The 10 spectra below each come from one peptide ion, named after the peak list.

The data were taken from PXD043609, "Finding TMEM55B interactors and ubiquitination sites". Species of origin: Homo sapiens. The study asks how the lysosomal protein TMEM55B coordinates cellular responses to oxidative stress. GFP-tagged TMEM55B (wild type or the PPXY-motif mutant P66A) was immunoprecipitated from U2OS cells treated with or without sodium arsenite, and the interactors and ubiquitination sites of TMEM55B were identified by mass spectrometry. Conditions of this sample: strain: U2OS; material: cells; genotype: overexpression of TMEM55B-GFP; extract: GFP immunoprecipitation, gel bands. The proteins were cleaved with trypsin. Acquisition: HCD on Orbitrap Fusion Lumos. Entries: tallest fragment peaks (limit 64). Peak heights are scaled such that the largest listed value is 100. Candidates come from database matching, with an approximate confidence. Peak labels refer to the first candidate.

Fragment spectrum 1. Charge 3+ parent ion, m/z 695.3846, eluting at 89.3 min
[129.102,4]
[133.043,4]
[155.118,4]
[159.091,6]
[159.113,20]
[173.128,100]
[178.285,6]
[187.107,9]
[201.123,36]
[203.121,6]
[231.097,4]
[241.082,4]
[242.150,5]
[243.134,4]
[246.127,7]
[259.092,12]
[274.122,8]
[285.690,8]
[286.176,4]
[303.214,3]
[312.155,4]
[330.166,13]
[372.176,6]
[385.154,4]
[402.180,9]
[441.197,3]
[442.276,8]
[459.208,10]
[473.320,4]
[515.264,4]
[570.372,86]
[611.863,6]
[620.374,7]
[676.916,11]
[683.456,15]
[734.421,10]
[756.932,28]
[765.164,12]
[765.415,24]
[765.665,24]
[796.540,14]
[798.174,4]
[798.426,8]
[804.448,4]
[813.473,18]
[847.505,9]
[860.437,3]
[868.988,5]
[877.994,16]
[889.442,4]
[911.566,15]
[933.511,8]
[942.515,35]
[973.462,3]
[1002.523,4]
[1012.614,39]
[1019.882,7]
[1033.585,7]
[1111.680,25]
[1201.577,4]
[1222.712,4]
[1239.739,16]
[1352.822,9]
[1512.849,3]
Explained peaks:
y2 303.214
y4 473.320
y5 570.372
y5++ 285.690
y6 683.456
y7 796.540
y8 911.566
y9 1012.614
y10 1111.680
y11 1239.739
y11++ 620.374
y12 1352.822
y12++ 676.916
y13 1512.849
y13++ 756.932
y14++ 813.473
y15++ 877.994
y16++ 942.515
b2 201.123
b3 330.166
b4 459.208
b8 973.462
y1-H2O 129.102
y11-NH3 1222.712
y11-NH3++ 611.863
y15-H2O++ 868.988
y16-H2O++ 933.511
b3-H2O 312.155
b4-H2O 441.197
a2 173.128
internal EE-CO 231.097
internal EE-H2O 241.082
internal LQ 242.150
internal LE 243.134
internal LC(cam)-CO 246.127
internal EE 259.092
internal LC(cam) 274.122
internal LEE 372.176
internal C(cam)LQ 402.180
internal LC(cam)LQ 515.264
immonium C(cam) 133.043
First choice: SLEELC(cam)LQVTDLLPGLRK [confident, 99%]
Theoretical neutral mass: 2083.1347 Da
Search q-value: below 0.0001

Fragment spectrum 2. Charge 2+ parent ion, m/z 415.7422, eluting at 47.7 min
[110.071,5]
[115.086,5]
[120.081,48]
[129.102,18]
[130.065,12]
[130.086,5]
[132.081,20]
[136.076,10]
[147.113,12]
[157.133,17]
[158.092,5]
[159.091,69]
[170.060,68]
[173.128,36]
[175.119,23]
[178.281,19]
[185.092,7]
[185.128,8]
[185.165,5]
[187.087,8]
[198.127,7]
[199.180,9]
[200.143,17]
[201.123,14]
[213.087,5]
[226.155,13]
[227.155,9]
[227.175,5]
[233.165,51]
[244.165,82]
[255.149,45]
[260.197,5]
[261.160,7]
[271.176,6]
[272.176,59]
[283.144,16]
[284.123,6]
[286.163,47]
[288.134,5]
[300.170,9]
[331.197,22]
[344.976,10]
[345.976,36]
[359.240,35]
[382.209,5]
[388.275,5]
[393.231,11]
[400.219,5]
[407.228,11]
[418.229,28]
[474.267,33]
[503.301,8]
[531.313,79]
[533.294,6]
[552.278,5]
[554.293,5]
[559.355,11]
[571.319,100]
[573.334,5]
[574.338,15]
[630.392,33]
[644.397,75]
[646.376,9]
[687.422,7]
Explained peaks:
y1 147.113
y2 244.165
y3 331.197
y4 418.229
y5 531.313
y6 644.397
b2 300.170
y1-H2O 129.102
y1-NH3 130.086
y2-H2O 226.155
y4-H2O 400.219
a2 272.176
parent-NH3++ 407.228
immonium W 159.091
First choice: WLLSSPK [confident, 99%]
Theoretical neutral mass: 829.4698 Da
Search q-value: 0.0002

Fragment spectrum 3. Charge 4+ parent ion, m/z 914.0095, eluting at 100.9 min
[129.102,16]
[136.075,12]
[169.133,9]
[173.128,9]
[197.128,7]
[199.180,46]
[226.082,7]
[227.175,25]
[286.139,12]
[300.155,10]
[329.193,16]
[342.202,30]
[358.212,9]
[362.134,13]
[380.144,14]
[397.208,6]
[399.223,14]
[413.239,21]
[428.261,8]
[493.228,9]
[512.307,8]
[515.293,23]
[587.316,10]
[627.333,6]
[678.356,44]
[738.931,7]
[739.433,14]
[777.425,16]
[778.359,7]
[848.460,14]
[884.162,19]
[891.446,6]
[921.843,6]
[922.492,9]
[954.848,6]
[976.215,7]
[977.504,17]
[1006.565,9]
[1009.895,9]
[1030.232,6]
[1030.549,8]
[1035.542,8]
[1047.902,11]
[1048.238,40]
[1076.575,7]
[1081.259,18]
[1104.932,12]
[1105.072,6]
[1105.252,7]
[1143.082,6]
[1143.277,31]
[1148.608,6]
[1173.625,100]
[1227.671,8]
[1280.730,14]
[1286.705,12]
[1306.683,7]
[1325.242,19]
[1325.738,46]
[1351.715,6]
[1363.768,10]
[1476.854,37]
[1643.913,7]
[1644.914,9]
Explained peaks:
y3 329.193
y4 428.261
y5 515.293
y6 678.356
y7 777.425
y8 848.460
y9 977.504
y10 1076.575
y11 1173.625
y11++ 587.316
y12 1286.705
y15 1643.913
y24++ 1325.242
y28+++ 1047.902
b2 227.175
b3 342.202
b4 413.239
b5 512.307
b6 627.333
b8 891.446
a2 199.180
internal PV-CO 169.133
internal PV 197.128
internal DAV 286.139
internal LDA 300.155
internal PFL 358.212
internal DTY-H2O 362.134
internal DTY 380.144
internal PVEA 397.208
internal LDAV 399.223
internal DTYI 493.228
immonium Y 136.075
y24++ isotope 1325.738
y15 isotope 1644.914
First choice: LLDAVDTYIPVPARDLEKPFLLPVEAVYSVPGR [confident, 99%]
Theoretical neutral mass: 3651.9916 Da
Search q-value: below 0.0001

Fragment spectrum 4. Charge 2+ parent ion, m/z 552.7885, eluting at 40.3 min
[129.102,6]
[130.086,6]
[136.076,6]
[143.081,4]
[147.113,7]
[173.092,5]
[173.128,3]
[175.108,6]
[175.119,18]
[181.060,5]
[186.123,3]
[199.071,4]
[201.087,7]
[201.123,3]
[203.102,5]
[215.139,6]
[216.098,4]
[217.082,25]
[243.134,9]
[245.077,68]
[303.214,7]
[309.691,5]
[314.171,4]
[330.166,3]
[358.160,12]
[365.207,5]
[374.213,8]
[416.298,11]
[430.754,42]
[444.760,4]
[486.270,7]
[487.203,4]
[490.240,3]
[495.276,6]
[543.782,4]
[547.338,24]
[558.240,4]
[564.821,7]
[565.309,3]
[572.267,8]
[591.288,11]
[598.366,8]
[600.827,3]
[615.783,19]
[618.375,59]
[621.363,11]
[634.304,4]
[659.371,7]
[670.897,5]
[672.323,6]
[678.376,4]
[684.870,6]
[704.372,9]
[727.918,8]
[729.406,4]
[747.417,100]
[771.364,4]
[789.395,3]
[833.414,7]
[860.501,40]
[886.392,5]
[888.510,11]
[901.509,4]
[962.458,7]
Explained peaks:
y1 175.119
y2 303.214
y3 416.298
y4 547.338
y5 618.375
y5++ 309.691
y6 747.417
y6++ 374.213
y7 860.501
y7++ 430.754
y8++ 495.276
b2 245.077
b3 358.160
b4 487.203
b5 558.240
y6-H2O 729.406
y6-H2O++ 365.207
y8-H2O++ 486.270
a2 217.082
a3 330.166
parent-H2O++ 543.782
internal EA-CO 173.092
internal EA 201.087
internal EI-CO 215.139
internal EI 243.134
internal IEA 314.171
First choice: DEIEAMIKR [confident, 99%]
Theoretical neutral mass: 1103.5645 Da
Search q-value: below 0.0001

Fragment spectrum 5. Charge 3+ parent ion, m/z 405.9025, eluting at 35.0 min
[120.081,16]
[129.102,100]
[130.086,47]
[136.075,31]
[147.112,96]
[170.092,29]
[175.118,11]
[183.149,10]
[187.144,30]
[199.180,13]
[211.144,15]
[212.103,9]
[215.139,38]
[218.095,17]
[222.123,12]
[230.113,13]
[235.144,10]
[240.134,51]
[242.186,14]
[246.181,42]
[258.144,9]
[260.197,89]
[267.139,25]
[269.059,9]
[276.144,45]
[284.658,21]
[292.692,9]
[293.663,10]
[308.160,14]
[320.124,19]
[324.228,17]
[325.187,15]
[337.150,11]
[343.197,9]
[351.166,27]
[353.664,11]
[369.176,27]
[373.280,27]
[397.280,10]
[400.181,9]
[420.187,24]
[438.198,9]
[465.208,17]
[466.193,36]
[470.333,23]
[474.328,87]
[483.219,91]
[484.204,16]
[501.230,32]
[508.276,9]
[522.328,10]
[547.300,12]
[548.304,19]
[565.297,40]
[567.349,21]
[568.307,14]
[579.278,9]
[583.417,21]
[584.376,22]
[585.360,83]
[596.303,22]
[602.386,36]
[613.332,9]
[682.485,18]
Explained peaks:
y1 147.112
y2 260.197
y3 373.280
y3++ 187.144
y4 474.328
y5 602.386
b2 258.144
b4 501.230
y1-H2O 129.102
y1-NH3 130.086
y2-H2O 242.186
y5-H2O 584.376
y5-NH3 585.360
y5-H2O++ 292.692
b2-H2O 240.134
b3-H2O 369.176
b4-H2O 483.219
b4-NH3 484.204
b5-H2O 596.303
internal QT-H2O 212.103
internal TL 215.139
internal QT 230.113
internal IQT-H2O 325.187
internal IQT 343.197
First choice: EKENIQTLLK [confident, 99%]
Theoretical neutral mass: 1214.6871 Da
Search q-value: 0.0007

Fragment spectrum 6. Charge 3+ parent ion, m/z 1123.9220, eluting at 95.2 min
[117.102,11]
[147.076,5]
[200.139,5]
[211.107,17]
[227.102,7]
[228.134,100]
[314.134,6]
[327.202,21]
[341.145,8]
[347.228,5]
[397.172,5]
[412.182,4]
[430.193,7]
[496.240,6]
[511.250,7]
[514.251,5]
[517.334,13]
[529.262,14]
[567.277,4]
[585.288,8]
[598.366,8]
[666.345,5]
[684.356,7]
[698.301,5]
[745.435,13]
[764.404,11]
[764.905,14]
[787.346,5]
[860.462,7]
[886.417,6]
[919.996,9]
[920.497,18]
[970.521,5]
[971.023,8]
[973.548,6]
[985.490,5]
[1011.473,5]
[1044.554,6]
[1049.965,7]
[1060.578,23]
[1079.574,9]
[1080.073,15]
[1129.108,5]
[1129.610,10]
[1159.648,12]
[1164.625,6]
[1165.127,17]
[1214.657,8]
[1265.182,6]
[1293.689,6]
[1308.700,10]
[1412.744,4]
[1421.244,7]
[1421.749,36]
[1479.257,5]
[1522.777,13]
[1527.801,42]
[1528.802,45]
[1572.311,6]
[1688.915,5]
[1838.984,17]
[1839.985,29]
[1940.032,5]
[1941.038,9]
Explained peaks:
y3 347.228
y5 517.334
y12 1293.689
y14 1527.801
y14++ 764.404
y17 1838.984
y17++ 919.996
y18++ 970.521
y20++ 1079.574
y21++ 1129.108
y22++ 1164.625
y27++ 1421.244
b2 228.134
b3 327.202
b5 529.262
y13-H2O 1412.744
b2-NH3 211.107
b5-H2O 511.250
a2 200.139
internal PE 227.102
internal PES 314.134
internal QVSD 430.193
internal PESTV 514.251
internal PESTVA 585.288
y14++ isotope 764.905
y17++ isotope 920.497
y18++ isotope 971.023
y20++ isotope 1080.073
y21++ isotope 1129.610
y14 isotope 1528.802
y17 isotope 1839.985
First choice: VQVSDPESTVAVAFTPTIPHC(cam)SMATLIGLSIK [fairly confident, 90%]
Theoretical neutral mass: 3368.7360 Da
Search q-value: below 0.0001

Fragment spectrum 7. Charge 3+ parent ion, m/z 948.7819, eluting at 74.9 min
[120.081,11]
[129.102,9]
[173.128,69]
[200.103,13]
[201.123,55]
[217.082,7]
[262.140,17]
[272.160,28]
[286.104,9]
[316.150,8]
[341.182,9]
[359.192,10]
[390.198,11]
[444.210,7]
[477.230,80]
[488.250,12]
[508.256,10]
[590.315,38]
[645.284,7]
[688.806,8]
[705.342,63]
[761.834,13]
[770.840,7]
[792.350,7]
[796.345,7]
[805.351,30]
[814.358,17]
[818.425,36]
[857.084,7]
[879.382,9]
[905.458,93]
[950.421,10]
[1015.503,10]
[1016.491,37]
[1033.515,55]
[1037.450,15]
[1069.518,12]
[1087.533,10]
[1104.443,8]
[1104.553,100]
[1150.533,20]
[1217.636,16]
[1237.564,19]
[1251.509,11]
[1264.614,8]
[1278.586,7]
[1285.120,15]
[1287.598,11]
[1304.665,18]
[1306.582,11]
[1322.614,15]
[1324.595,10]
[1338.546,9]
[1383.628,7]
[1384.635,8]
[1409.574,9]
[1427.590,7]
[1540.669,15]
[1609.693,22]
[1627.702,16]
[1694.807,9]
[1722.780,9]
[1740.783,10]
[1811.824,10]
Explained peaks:
y2 262.140
y3 390.198
y4 477.230
y5 590.315
y6 705.342
y7 818.425
y8 905.458
y9 1033.515
y10 1104.553
y11 1217.636
y12 1304.665
y16 1694.807
y19++ 1016.491
y24++ 1322.614
b2 201.123
b3 272.160
b4 359.192
b9 1037.450
b10 1150.533
b11 1237.564
b12 1324.595
b14 1540.669
b14++ 770.840
b15 1627.702
b15++ 814.358
b16 1740.783
b17 1811.824
y1-H2O 129.102
y9-H2O 1015.503
y9-H2O++ 508.256
y10-NH3 1087.533
y23-NH3++ 1278.586
b4-H2O 341.182
b5-H2O 488.250
b12-H2O 1306.582
b14-H2O++ 761.834
b15-H2O 1609.693
b15-H2O++ 805.351
b16-H2O 1722.780
a2 173.128
internal AQ 200.103
internal SE 217.082
internal SID 316.150
internal QSID 444.210
immonium F 120.081
First choice: SLASFC(cam)FSHISSSESIAQSIDISQDK [confident, 99%]
Theoretical neutral mass: 2843.3284 Da
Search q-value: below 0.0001

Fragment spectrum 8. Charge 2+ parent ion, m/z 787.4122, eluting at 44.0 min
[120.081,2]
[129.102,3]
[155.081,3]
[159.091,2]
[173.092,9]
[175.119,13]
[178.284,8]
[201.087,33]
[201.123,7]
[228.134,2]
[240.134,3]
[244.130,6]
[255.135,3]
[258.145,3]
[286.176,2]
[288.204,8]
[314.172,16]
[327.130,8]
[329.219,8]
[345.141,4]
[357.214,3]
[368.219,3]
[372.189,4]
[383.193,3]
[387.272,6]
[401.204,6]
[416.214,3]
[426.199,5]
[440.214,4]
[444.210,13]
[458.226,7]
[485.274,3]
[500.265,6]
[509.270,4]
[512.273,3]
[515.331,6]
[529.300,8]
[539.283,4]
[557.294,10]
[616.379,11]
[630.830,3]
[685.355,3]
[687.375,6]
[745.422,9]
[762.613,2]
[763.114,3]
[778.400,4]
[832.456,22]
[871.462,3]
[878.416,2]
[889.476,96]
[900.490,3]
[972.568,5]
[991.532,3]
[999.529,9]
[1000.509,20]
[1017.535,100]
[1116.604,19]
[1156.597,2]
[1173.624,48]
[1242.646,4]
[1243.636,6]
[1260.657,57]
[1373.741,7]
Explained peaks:
y1 175.119
y2 288.204
y3 387.272
y4 515.331
y5 616.379
y6 745.422
y7 832.456
y8 889.476
y9 1017.535
y9++ 509.270
y10 1116.604
y11 1173.624
y12 1260.657
y12++ 630.830
y13 1373.741
y13++ 687.375
b2 201.087
b3 314.172
b4 401.204
b5 458.226
b6 557.294
b7 685.355
y8-H2O 871.462
y9-H2O 999.529
y9-NH3 1000.509
y9-H2O++ 500.265
y11-NH3 1156.597
y12-H2O 1242.646
y12-NH3 1243.636
b4-H2O 383.193
b5-H2O 440.214
b6-H2O 539.283
a2 173.092
a3 286.176
a6 529.300
internal IS 201.123
internal VQ 228.134
internal ISG-H2O 240.134
internal SGV 244.130
internal ISG 258.145
internal ISGV 357.214
internal SGVQ 372.189
First choice: AEISGVQGSETQVLR [confident, 99%]
Theoretical neutral mass: 1572.8107 Da
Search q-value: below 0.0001

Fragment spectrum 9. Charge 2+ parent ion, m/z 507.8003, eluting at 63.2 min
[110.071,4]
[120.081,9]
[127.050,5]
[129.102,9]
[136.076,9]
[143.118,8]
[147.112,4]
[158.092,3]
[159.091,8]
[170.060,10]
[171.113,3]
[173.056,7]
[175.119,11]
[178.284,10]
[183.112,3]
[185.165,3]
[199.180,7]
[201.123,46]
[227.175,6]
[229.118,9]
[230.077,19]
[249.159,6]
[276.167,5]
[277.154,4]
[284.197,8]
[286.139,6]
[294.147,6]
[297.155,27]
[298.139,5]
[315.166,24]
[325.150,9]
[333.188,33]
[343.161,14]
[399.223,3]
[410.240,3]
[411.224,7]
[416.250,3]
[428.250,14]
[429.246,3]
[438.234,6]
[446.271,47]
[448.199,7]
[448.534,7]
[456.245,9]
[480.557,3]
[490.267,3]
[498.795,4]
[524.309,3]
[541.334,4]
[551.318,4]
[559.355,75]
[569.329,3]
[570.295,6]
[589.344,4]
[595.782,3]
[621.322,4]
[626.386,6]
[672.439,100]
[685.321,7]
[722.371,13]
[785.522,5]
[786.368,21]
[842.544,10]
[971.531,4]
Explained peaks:
y1 175.119
y2 276.167
y3 333.188
y4 446.271
y5 559.355
y6 672.439
y7 785.522
y8 842.544
b2 173.056
b3 230.077
b4 343.161
b5 456.245
b6 569.329
y1-NH3 158.092
y4-NH3 429.246
b4-H2O 325.150
b5-H2O 438.234
b6-H2O 551.318
a4 315.166
a5 428.250
a6 541.334
parent-H2O++ 498.795
internal GL-CO 143.118
internal GL 171.113
internal LL-CO 199.180
internal LL 227.175
internal GLL 284.197
internal DGL 286.139
internal DGLL 399.223
First choice: GDGLLLLGTR [confident, 99%]
Theoretical neutral mass: 1013.5869 Da
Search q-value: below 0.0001

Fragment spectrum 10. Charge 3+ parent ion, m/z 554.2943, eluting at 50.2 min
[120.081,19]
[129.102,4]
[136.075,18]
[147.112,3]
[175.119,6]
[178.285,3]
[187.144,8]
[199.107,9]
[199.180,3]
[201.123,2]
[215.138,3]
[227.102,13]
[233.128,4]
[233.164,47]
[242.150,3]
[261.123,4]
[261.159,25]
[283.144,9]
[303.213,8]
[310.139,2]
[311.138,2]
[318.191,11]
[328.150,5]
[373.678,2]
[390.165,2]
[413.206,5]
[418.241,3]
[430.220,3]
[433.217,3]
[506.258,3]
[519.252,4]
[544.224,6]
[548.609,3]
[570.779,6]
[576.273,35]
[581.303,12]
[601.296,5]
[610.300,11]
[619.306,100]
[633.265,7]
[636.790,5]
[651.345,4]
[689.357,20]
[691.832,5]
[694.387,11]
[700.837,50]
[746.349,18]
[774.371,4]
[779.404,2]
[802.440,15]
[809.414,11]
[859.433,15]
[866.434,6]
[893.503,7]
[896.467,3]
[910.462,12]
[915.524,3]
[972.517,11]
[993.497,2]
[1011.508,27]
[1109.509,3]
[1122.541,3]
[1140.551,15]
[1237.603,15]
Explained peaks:
y1 175.119
y4 519.252
y5 576.273
y6 689.357
y7 802.440
y8 915.524
b5 633.265
b6 746.349
b6++ 373.678
b7 859.433
b7++ 430.220
b8 972.517
First choice: KC(cam)TDQLLLLGQTDR [confident, 99%]
Theoretical neutral mass: 1659.8614 Da
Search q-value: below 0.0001